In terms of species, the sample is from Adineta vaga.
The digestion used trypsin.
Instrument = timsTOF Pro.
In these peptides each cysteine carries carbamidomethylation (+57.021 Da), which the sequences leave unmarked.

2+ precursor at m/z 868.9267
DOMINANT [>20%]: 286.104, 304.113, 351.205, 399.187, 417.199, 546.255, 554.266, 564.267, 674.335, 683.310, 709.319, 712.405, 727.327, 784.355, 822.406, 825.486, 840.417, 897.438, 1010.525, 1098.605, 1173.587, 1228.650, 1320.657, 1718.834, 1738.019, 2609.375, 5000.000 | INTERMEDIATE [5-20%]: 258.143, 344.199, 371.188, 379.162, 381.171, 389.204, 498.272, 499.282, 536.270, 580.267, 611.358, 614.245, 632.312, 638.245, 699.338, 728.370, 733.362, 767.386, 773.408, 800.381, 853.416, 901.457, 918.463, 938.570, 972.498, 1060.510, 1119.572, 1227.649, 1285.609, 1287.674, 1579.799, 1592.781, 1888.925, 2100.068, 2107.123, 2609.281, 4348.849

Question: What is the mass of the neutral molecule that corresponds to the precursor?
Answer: A neutral mass of 1735.839 Da follows from (m/z − 1.00728) × 2.

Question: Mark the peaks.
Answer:
- y3, 351.205
- y4, 498.272
- y5, 611.358
- y6, 712.405
- y7, 825.486
- y8, 938.570
- y9, 1098.605
- y10, 1227.649
- y13, 1592.781
- y14 2+, 840.417
- b4, 379.162

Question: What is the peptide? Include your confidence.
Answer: GSFSMECILTLFGFK, almost certain, 99%

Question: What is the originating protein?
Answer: protein-serine/threonine phosphatase (EDS130_LOCUS38421, A0A815NIK4, Adineta ricciae), residues 298 to 312; the same sequence is also encoded elsewhere (other genes: 15).

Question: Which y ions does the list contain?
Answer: y3, y4, y5, y6, y7, y8, y9, y10, y13 and y14.

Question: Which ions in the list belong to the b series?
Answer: b4.

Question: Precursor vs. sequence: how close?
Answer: The calculated value is m/z 868.9230, and the resulting error is +4.3 ppm.